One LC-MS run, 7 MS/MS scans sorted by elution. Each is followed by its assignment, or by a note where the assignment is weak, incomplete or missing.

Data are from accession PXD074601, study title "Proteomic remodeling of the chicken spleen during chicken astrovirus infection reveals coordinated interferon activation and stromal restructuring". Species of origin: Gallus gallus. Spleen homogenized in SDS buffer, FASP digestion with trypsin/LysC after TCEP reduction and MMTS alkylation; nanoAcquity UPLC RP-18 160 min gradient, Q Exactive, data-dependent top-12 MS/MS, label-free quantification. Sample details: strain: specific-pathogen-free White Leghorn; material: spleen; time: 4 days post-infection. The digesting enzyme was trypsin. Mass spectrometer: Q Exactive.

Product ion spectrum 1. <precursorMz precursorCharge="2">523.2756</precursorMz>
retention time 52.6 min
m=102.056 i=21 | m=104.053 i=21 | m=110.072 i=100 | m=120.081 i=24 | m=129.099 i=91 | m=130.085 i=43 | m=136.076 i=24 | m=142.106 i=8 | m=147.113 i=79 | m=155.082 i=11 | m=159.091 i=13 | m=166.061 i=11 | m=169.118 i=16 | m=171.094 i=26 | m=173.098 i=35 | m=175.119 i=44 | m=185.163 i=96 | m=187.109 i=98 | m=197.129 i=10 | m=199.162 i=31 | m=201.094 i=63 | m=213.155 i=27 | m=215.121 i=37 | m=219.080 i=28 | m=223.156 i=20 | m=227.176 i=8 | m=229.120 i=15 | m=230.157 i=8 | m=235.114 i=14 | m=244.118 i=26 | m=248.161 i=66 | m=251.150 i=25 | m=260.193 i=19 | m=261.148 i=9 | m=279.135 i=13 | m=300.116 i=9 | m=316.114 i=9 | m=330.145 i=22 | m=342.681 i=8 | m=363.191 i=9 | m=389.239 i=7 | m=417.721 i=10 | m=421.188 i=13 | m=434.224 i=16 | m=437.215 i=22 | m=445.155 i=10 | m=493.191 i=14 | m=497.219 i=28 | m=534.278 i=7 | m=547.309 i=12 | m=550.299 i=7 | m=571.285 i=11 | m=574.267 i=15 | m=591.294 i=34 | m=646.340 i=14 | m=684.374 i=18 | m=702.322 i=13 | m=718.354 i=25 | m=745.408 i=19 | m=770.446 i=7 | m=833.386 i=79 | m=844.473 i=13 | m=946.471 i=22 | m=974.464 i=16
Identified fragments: 147.11 is y_1+; 260.19 is y_2+; 389.24 is y_3+; 718.35 is y_6+; 833.39 is y_7+; 946.47 is y_8+; 130.09 is y_1-NH3+; 185.16 is a_2+; 316.11 is internal-DEA; 445.16 is internal-DEAE; 102.06 is E immonium
Top hit: VLDEAEELK, probability 0.95
Mods: none
Elemental formula: C45H76N10O18
Backbone bonds with an ion: 6 of 8
Source protein: Retinoic acid induced 14 (RAI14, A0A8V0YIA7)

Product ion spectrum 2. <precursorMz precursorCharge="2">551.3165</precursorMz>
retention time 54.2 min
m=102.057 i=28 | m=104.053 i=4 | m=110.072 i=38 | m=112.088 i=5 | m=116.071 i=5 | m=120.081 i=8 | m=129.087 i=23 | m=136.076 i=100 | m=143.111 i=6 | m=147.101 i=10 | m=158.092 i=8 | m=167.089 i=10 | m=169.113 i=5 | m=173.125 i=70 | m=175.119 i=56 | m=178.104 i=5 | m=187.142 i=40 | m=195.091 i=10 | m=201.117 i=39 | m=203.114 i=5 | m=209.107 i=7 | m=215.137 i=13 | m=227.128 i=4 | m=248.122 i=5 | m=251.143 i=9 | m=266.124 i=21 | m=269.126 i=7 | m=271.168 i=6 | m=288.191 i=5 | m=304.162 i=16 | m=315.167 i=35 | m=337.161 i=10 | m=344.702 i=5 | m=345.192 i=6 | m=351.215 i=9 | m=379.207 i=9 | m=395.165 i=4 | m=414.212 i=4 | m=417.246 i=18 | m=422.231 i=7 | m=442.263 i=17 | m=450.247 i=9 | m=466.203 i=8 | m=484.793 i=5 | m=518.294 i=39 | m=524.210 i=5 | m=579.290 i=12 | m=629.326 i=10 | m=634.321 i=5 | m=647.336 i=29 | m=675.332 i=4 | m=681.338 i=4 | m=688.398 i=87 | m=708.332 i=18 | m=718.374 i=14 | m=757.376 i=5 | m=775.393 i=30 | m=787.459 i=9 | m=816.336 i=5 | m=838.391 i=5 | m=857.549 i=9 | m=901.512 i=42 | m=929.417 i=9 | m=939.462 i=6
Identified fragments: 175.12 is y_1+; 688.40 is y_6+; 344.70 is y_6++; 787.46 is y_7+; 901.51 is y_8+; 315.17 is b_3+; 158.09 is y_1-NH3+; 112.09 is R-NH3 immonium
Top hit: TVNVPTTTIR, probability 0.65

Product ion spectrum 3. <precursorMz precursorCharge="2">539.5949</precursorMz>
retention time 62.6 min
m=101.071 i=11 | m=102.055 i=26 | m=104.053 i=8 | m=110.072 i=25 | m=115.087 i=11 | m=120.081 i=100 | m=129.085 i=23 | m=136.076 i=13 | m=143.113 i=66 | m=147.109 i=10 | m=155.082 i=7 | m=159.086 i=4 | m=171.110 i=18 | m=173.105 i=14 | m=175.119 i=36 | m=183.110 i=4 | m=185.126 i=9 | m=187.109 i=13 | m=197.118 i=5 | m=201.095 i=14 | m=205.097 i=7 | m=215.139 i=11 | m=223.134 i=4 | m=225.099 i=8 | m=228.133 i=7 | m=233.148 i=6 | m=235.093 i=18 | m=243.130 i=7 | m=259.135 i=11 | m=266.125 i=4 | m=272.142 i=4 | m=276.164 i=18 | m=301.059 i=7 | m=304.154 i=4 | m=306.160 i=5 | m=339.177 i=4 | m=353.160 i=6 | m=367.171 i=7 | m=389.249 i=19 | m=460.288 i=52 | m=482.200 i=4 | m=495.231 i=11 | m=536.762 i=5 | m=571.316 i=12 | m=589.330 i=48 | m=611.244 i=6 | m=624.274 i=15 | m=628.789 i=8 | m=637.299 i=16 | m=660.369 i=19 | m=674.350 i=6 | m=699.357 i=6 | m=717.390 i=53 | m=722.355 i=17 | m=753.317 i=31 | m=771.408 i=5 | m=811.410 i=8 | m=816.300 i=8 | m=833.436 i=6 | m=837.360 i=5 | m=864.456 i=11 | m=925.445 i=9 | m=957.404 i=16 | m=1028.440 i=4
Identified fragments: no ion series assigned
Top hit: no confident match
Some peaks fit a peptide that may have been co-isolated: AASHQEEFGAEALTR (3+, m/z 539.59): 175.12 is y_1+; 367.17 is b_4+; 389.25 is y_3+; 460.29 is y_4+; 495.23 is b_5+; 589.33 is y_5+; 624.27 is b_6+; 660.37 is y_6+; 717.39 is y_7+; 753.32 is b_7+; 864.46 is y_8+; 957.40 is b_9+; 1028.44 is b_10+

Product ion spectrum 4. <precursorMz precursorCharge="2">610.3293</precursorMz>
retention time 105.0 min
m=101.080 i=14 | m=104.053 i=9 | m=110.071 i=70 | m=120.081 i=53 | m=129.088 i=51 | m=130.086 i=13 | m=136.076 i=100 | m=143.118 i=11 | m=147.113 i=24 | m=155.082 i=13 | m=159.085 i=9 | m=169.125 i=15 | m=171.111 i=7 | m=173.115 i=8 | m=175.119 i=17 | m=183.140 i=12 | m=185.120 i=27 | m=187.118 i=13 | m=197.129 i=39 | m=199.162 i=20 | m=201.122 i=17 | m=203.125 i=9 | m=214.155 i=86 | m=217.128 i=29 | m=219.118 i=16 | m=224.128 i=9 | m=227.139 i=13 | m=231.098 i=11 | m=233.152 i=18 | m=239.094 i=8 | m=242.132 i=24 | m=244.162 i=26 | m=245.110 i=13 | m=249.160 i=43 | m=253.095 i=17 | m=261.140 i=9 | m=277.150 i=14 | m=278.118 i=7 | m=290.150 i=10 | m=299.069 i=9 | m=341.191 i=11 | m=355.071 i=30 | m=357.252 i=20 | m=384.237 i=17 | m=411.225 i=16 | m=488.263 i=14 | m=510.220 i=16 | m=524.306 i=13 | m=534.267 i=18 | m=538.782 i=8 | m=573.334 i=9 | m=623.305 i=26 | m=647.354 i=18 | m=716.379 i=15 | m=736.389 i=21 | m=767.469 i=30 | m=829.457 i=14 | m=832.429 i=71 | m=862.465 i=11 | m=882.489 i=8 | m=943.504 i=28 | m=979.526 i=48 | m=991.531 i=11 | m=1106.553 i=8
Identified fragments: 147.11 is y_1+; 341.19 is y_3+; 488.26 is y_4+; 716.38 is y_6+; 829.46 is y_7+; 943.50 is y_8+; 1106.55 is y_9+; 277.15 is b_2+; 130.09 is y_1-NH3+; 249.16 is a_2+; 110.07 is H immonium; 120.08 is F immonium; 136.08 is Y immonium
Top hit: LYNLDIFGHK, probability 0.85
Mods: none
Elemental formula: C58H86N14O15
Backbone bonds with an ion: 7 of 9
Source protein: Glucosidase alpha, neutral C (GANC, A0A8V0Z9N2)

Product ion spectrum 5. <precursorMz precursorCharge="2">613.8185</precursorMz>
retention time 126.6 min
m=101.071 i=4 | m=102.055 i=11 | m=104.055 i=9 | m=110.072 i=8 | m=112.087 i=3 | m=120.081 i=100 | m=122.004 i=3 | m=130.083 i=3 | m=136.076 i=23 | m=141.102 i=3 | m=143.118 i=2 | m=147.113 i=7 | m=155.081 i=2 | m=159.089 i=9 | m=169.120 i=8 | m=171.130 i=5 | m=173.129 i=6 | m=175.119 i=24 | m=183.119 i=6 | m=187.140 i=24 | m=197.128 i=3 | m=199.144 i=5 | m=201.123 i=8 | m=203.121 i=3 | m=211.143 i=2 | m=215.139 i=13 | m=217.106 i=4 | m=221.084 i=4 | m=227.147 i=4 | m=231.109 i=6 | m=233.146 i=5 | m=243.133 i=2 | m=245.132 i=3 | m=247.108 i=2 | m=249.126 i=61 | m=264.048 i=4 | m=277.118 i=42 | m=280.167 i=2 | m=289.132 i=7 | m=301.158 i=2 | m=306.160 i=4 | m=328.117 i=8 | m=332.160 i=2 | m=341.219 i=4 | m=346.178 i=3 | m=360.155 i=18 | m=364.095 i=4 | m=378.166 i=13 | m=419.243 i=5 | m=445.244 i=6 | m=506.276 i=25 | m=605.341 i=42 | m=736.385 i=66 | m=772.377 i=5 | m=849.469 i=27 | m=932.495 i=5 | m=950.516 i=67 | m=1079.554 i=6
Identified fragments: no ion series assigned
Top hit: no peptide assigned

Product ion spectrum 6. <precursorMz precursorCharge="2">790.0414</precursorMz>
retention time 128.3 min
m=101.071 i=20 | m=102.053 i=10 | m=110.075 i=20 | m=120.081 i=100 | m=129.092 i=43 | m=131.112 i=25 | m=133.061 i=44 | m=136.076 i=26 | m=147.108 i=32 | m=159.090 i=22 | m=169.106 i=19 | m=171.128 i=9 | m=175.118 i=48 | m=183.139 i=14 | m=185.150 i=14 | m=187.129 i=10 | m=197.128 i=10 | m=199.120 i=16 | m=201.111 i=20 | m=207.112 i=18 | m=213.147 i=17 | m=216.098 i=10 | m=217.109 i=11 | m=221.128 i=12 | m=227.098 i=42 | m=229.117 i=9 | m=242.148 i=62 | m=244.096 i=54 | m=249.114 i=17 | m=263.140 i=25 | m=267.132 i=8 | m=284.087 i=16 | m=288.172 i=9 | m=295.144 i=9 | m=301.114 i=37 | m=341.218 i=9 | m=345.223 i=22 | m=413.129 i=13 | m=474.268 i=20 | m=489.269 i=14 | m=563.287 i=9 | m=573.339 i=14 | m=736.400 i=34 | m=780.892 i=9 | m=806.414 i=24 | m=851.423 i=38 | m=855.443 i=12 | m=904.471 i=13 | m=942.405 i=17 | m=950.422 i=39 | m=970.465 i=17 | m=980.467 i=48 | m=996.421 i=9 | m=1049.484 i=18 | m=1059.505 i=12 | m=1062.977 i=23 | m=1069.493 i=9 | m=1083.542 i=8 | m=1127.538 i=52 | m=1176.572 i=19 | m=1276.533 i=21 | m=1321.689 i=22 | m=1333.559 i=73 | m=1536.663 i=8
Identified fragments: no ion series assigned
Top hit: no peptide assigned
Some peaks fit a peptide that may have been co-isolated: DQGC[Methylthio]FEDYVEGLR (2+, m/z 788.82): 175.12 is y_1+; 301.11 is b_3+; 345.22 is y_3+; 474.27 is y_4+; 573.34 is y_5+; 736.40 is y_6+; 851.42 is y_7+; 980.47 is y_8+; 1127.54 is y_9+; 1276.53 is y_10+; 1333.56 is y_11+

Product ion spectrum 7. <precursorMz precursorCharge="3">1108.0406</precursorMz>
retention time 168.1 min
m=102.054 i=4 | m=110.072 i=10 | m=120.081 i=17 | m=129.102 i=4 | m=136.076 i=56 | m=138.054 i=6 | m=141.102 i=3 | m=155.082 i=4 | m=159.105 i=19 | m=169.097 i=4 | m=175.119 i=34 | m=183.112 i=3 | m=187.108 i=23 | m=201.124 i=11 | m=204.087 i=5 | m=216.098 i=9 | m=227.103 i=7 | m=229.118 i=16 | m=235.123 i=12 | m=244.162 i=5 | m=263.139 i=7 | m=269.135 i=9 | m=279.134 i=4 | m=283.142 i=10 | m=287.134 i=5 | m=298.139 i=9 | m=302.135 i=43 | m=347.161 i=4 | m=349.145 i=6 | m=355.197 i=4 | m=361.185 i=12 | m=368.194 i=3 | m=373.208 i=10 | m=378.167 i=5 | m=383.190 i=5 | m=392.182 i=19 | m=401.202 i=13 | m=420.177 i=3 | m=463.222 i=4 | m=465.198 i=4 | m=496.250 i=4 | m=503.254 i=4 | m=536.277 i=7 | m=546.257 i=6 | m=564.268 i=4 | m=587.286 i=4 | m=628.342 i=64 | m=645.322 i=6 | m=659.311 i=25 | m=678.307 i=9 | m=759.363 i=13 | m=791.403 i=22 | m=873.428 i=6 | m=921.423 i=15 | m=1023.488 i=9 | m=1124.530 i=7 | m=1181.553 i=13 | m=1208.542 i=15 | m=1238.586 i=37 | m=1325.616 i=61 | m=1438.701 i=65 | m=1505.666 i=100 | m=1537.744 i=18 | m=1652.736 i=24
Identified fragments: no ion series assigned
Top hit: no peptide assigned
Some peaks fit a peptide that may have been co-isolated: DLYANTVLSGGTTMYPGIADR (2+, m/z 1108.04): 175.12 is y_1+; 229.12 is b_2+; 361.19 is y_3+; 392.18 is b_3+; 463.22 is b_4+; 628.34 is y_6+; 678.31 is b_6+; 791.40 is y_7+; 1023.49 is y_9+; 1238.59 is y_12+; 1325.62 is y_13+; 1438.70 is y_14+